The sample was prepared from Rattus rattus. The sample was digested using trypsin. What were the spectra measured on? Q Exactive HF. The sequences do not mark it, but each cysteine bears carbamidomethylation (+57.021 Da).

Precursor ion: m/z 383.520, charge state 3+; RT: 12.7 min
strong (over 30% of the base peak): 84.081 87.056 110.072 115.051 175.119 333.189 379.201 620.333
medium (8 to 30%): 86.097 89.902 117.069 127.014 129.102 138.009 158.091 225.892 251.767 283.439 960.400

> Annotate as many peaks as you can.
175.119 is y1, 333.189 is y3, 620.333 is y6, 379.201 is y7^2+, 115.051 is b2, 158.091 is y1-NH3, 87.056 is a2, 86.097 is Imm-L/I, 110.072 is Imm-H

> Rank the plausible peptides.
GGNYHSSLGTR, probability 99%

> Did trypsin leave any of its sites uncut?
Missed sites: 0.

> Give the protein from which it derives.
Sushi repeat-containing protein SRPX2 (Srpx2, B5DF94, Rattus norvegicus), residues 77 to 87.